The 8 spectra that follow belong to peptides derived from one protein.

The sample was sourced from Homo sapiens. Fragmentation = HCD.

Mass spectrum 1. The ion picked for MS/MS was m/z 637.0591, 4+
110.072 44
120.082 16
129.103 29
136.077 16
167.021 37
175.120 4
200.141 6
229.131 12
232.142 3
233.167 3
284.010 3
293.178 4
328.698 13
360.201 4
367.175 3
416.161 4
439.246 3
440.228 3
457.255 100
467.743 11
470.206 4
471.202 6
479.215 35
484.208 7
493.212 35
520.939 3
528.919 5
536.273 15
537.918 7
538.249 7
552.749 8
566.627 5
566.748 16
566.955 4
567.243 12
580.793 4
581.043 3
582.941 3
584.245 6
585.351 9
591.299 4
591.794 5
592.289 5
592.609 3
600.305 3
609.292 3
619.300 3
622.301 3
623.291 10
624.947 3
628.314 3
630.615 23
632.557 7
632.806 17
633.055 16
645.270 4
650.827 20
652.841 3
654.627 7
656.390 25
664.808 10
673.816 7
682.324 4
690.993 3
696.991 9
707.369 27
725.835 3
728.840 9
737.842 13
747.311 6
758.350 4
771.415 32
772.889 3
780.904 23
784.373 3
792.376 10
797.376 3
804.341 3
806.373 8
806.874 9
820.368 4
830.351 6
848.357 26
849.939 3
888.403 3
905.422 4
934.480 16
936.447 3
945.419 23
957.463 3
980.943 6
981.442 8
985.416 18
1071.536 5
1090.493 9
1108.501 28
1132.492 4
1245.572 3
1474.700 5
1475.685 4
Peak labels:
175.120,y1
232.142,y2
360.201,y3
457.255,y4
229.131,y4 2+
585.351,y5
293.178,y5 2+
656.390,y6
328.698,y6 2+
771.415,y7
934.480,y8
467.743,y8 2+
1071.536,y9
536.273,y9 2+
600.305,y10 2+
650.827,y11 2+
707.369,y12 2+
780.904,y13 2+
520.939,y13 3+
566.627,y14 3+
584.245,b5
747.311,b6
848.357,b7
985.416,b8
493.212,b8 2+
1132.492,b9
566.748,b9 2+
1245.572,b10
623.291,b10 2+
673.816,b11 2+
737.842,b12 2+
806.373,b13 2+
537.918,b13 3+
945.419,b15 2+
630.615,b15 3+
980.943,b16 2+
696.991,b17 3+
439.246,y4-H2O
440.228,y4-NH3
591.299,y10-H2O 2+
591.794,y10-NH3 2+
830.351,b7-H2O
484.208,b8-H2O 2+
664.808,b11-H2O 2+
728.840,b12-H2O 2+
820.368,a7
632.557,p-H2O 4+
632.806,p-NH3 4+
200.141,int(AK)
367.175,int(TQH)
416.161,int(HYD)
110.072,immonium H
120.082,immonium F
136.077,immonium Y
538.249,b13 3+ iso1
633.055,p-NH3 4+ iso1
806.874,b13 2+ iso1
981.442,b16 2+ iso1
Proposed sequence: [Gln->pyro-Glu]-QDNSRYTHFLTQHYDAKPQGR
Conf.: 99%
Not ruled out: none in contention

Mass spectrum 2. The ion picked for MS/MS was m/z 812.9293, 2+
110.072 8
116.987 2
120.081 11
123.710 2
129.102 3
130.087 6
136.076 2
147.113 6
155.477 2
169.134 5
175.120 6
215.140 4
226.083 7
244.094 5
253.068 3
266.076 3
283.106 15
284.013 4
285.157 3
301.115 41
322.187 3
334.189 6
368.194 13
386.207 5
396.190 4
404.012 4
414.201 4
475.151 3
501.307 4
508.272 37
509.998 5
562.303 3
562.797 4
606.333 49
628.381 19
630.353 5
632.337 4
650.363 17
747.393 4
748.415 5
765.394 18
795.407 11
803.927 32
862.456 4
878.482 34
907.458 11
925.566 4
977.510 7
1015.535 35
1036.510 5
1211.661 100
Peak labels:
175.120,y1
322.187,y2
650.363,y5
765.394,y6
878.482,y7
1015.535,y8
508.272,y8 2+
1211.661,y10
606.333,y10 2+
748.415,y13 2+
244.094,b2
301.115,b3
414.201,b4
226.083,b2-H2O
283.106,b3-H2O
396.190,b4-H2O
386.207,a4
803.927,p-H2O 2+
285.157,int(NGL)
334.189,int(PVH)
562.303,int(PVHLD)
110.072,immonium H
120.081,immonium F
Proposed sequence: ENGLPVHLDQSIFR
Conf.: 99%
Not ruled out: none in contention

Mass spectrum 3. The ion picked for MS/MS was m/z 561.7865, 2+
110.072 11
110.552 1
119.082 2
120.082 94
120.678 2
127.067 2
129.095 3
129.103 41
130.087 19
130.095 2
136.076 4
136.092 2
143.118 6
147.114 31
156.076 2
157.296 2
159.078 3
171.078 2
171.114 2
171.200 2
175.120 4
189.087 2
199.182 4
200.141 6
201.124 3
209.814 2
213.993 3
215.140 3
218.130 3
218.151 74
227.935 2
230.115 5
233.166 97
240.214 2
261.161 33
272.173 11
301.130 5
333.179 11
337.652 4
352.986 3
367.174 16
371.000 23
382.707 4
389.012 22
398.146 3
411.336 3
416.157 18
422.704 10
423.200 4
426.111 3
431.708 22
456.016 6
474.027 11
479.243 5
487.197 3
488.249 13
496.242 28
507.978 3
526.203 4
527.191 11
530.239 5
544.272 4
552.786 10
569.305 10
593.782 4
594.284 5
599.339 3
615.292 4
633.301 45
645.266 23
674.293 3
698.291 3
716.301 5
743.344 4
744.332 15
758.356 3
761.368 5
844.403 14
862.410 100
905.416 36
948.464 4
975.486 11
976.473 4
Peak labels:
147.114,y1
218.151,y2
333.179,y3
496.242,y4
633.301,y5
761.368,y6
862.410,y7
431.708,y7 2+
975.486,y8
488.249,y8 2+
261.161,b2
905.416,b7
129.103,y1-H2O
130.087,y1-NH3
200.141,y2-H2O
201.124,y2-NH3
615.292,y5-H2O
743.344,y6-H2O
744.332,y6-NH3
844.403,y7-H2O
422.704,y7-H2O 2+
479.243,y8-H2O 2+
233.166,a2
552.786,p-H2O 2+
215.140,int(LT)
230.115,int(TQ)
301.130,int(HY)
367.174,int(TQH)
416.157,int(HYD)
487.197,int(HYDA)
530.239,int(TQHY)
110.072,immonium H
120.082,immonium F
136.076,immonium Y
Proposed sequence: FLTQHYDAK
Conf.: 99%
Not ruled out: none in contention

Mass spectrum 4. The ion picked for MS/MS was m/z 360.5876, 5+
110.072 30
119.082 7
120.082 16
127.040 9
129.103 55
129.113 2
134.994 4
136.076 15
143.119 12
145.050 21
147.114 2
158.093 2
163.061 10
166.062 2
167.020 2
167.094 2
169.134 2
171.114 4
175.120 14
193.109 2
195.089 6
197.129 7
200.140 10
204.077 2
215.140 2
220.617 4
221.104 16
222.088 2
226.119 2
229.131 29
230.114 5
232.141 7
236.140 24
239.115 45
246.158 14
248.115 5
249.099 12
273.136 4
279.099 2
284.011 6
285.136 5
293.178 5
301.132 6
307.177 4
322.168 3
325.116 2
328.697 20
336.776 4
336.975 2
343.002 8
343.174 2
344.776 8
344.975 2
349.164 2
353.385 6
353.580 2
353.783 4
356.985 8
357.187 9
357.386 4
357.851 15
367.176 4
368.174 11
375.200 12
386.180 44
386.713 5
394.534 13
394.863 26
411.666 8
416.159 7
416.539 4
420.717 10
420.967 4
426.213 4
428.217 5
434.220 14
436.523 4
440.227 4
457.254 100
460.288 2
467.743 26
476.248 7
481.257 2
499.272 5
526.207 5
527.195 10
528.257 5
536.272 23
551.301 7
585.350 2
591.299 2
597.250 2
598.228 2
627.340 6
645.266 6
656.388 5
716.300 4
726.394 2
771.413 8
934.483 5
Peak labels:
175.120,y1
232.141,y2
457.254,y4
229.131,y4 2+
585.350,y5
293.178,y5 2+
656.388,y6
328.697,y6 2+
771.413,y7
934.483,y8
467.743,y8 2+
536.272,y9 2+
357.851,y9 3+
434.220,y11 3+
239.115,b2
386.180,b3
499.272,b4
158.093,y1-NH3
343.174,y3-NH3
440.227,y4-NH3
220.617,y4-NH3 2+
591.299,y10-H2O 2+
221.104,b2-H2O
368.174,b3-H2O
481.257,b4-H2O
356.985,p-H2O 5+
197.129,int(LT-H2O)
200.140,int(AK)
215.140,int(LT)
226.119,int(PQ)
230.114,int(TQ)
273.136,int(HY-CO)
279.099,int(YD)
285.136,int(HF)
301.132,int(HY)
349.164,int(TQH-H2O)
367.176,int(TQH)
416.159,int(HYD)
110.072,immonium H
120.082,immonium F
129.113,immonium R
136.076,immonium Y
357.187,p-H2O 5+ iso1
357.386,p-H2O 5+ iso2
Proposed sequence: THFLTQHYDAKPQGR
Conf.: 99%
Not ruled out: none in contention

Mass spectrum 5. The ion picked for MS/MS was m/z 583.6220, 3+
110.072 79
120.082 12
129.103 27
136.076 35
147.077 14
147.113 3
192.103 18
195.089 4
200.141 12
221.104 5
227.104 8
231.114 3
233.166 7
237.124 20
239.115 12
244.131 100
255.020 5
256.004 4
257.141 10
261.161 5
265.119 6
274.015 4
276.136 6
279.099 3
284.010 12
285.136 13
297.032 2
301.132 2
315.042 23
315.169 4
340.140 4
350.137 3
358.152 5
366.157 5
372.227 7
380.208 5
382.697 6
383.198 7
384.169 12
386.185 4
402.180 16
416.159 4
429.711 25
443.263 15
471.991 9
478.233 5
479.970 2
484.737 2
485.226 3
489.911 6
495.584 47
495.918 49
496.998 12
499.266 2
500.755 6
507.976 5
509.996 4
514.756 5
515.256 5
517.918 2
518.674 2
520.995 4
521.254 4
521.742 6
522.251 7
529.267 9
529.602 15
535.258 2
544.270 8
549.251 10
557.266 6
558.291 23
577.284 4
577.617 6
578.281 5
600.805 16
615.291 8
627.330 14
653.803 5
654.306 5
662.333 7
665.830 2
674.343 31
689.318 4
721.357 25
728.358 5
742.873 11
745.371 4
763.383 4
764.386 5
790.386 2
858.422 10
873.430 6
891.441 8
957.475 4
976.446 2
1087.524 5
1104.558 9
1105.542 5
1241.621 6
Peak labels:
147.077,y1
244.131,y2
372.227,y3
443.263,y4
558.291,y5
721.357,y6
858.422,y7
429.711,y7 2+
1087.524,y9
544.270,y9 2+
600.805,y10 2+
674.343,y11 2+
742.873,y12 2+
495.584,y12 3+
529.267,y13 3+
265.119,b2
402.180,b3
549.251,b4
662.333,b5
763.383,b6
891.441,b7
514.756,b8 2+
653.803,b10 2+
689.318,b11 2+
227.104,y2-NH3
484.737,y8-H2O 2+
485.226,y8-NH3 2+
535.258,y9-H2O 2+
665.830,y11-NH3 2+
384.169,b3-H2O
745.371,b6-H2O
873.430,b7-H2O
237.124,a2
521.254,a4
577.617,p-H2O 3+
200.141,int(AK)
221.104,int(TH-H2O)
233.166,int(FL-CO)
239.115,int(TH)
257.141,int(HF-CO)
261.161,int(FL)
279.099,int(YD)
285.136,int(HF)
301.132,int(HY)
315.169,int(DAK)
350.137,int(YDA)
386.185,int(THF)
416.159,int(HYD)
478.233,int(YDAK)
499.266,int(THFL)
110.072,immonium H
120.082,immonium F
136.076,immonium Y
495.918,y12 3+ iso1
515.256,b8 2+ iso1
529.602,y13 3+ iso1
654.306,b10 2+ iso1
Proposed sequence: YTHFLTQHYDAKPQ
Conf.: 99%
Not ruled out: none in contention

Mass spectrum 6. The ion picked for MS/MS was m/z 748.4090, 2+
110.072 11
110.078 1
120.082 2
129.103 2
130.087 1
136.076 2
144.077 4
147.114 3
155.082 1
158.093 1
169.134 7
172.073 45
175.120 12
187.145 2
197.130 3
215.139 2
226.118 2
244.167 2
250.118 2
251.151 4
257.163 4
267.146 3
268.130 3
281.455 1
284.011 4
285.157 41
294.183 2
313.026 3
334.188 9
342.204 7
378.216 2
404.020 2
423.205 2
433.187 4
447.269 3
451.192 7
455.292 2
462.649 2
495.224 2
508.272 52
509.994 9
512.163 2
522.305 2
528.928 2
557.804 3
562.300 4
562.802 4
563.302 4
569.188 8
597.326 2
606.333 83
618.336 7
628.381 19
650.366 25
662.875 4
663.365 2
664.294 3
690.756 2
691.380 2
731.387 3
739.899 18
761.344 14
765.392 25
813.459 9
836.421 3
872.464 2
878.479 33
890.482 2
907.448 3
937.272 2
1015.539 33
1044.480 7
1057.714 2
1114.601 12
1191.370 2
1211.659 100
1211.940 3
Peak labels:
175.120,y1
522.305,y4
650.366,y5
765.392,y6
878.479,y7
1015.539,y8
508.272,y8 2+
1114.601,y9
557.804,y9 2+
1211.659,y10
606.333,y10 2+
662.875,y11 2+
691.380,y12 2+
172.073,b2
285.157,b3
618.336,b6
158.093,y1-NH3
597.326,y10-H2O 2+
267.146,b3-H2O
268.130,b3-NH3
144.077,a2
257.163,a3
739.899,p-NH3 2+
169.134,int(PV-CO)
197.130,int(PV)
251.151,int(HL)
334.188,int(PVH)
562.300,int(PVHLD)
110.072,immonium H
120.082,immonium F
Proposed sequence: NGLPVHLDQSIFR
Conf.: 99%
Not ruled out: none in contention

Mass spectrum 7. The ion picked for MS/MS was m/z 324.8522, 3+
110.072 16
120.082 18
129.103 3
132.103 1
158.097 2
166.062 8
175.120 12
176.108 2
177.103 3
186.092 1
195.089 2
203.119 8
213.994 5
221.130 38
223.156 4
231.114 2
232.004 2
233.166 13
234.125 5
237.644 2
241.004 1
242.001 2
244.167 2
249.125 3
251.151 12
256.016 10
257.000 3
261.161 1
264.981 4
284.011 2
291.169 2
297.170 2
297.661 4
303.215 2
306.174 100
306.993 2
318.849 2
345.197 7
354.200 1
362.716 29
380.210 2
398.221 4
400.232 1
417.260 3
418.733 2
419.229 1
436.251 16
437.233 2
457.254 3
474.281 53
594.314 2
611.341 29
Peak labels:
175.120,y1
303.215,y2
417.260,y3
474.281,y4
237.644,y4 2+
611.341,y5
306.174,y5 2+
362.716,y6 2+
436.251,y7 2+
291.169,y7 3+
249.125,b2
400.232,y3-NH3
457.254,y4-NH3
594.314,y5-NH3
297.661,y5-NH3 2+
354.200,y6-NH3 2+
231.114,b2-H2O
221.130,a2
318.849,p-H2O 3+
195.089,int(HG)
223.156,int(IH-CO)
233.166,int(FI-CO)
251.151,int(IH)
261.161,int(FI)
398.221,int(FIH)
110.072,immonium H
120.082,immonium F
Proposed sequence: TFIHGNKR
Conf.: 99%
Not ruled out: none in contention

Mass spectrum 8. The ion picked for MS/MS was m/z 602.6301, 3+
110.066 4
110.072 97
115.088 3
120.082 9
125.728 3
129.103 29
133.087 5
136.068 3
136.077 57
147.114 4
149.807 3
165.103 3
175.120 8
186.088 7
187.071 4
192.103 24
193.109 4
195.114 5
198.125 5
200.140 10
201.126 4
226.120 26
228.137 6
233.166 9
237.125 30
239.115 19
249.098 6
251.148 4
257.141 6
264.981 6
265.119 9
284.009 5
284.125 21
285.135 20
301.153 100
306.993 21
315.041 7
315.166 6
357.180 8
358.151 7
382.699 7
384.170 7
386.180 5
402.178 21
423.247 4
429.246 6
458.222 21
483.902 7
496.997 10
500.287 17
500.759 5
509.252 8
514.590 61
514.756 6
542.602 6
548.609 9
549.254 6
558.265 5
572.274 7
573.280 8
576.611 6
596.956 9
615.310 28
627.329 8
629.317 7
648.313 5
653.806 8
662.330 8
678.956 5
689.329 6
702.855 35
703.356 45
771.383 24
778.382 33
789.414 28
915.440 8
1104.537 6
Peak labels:
301.153,y3
429.246,y4
500.287,y5
615.310,y6
778.382,y7
915.440,y8
458.222,y8 2+
629.317,y11 2+
702.855,y12 2+
771.383,y13 2+
514.590,y13 3+
265.119,b2
402.178,b3
549.254,b4
662.330,b5
514.756,b8 2+
653.806,b10 2+
689.329,b11 2+
186.088,y2-H2O
187.071,y2-NH3
284.125,y3-NH3
384.170,b3-H2O
237.125,a2
596.956,p-NH3 3+
198.125,int(PQ-CO)
200.140,int(AK)
226.120,int(PQ)
239.115,int(TH)
257.141,int(HF-CO)
285.135,int(HF)
315.166,int(DAK)
110.072,immonium H
120.082,immonium F
136.077,immonium Y
703.356,y12 2+ iso1
Proposed sequence: YTHFLTQHYDAKPQG
Conf.: 99%
Not ruled out: none in contention

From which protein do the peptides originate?
Angiogenin (ANG, P03950).

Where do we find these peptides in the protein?
QDNSRYTHFLTQHYDAKPQGR (25-45), YTHFLTQHYDAKPQ (30-43), YTHFLTQHYDAKPQG (30-44), THFLTQHYDAKPQGR (31-45), FLTQHYDAK (33-41), TFIHGNKR (68-75), ENGLPVHLDQSIFR (132-145), NGLPVHLDQSIFR (133-145).

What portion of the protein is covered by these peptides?
29% of the sequence (43 out of 147 residues).